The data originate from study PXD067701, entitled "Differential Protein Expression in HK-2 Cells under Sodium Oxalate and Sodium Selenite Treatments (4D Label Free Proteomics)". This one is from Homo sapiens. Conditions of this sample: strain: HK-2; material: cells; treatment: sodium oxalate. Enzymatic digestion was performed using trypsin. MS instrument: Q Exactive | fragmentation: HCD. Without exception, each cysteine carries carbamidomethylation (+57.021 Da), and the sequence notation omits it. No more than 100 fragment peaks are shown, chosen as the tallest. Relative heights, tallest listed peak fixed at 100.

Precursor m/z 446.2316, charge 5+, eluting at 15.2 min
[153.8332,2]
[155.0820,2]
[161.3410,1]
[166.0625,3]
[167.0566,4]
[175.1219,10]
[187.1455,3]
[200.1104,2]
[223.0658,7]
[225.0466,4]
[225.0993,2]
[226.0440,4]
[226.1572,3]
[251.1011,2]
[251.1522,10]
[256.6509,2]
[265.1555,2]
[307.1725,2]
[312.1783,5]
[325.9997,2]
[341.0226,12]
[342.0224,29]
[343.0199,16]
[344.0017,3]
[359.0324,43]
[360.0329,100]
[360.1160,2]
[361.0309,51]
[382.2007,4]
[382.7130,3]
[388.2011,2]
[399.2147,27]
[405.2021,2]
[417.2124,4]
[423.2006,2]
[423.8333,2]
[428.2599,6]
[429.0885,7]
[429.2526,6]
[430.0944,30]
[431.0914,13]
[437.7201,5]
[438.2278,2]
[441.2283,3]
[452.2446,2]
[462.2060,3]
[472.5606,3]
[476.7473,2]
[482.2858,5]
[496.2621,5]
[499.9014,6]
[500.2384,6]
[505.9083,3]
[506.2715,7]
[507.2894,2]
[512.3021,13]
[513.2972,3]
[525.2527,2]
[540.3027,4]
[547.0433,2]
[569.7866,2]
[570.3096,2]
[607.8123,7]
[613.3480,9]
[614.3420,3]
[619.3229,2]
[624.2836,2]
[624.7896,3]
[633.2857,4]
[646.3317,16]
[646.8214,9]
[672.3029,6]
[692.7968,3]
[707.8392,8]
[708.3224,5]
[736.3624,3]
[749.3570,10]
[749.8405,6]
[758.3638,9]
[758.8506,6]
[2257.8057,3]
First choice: LHTDGAHERPGGDATVTISHR
Certainty: probable
Runners-up: none in contention
Mods: none
Theoretical neutral mass: 2226.0890 Da
Mass error: +14.6 ppm
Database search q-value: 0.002
Protein: Bifunctional methylenetetrahydrofolate dehydrogenase/cyclohydrolase, mitochondrial (MTHFD2, P13995)
Location: 213-233
Termini: one end was not made by the enzyme
Fragment matches: 175.1219 [y1]; 200.1104 [y3^2]; 251.1522 [b2]; 256.6509 [y4^2]; 307.1725 [y5^2]; 312.1783 [y2]; 399.2147 [y3]; 500.2384 [b9-18^2]; 505.9083 [b15^3]; 512.3021 [y4]; 613.3480 [y5]; 672.3029 [b13^2]; 707.8392 [b14^2]; 749.3570 [b15-18^2]; 749.8405 [b15-17^2]; 758.3638 [b15^2]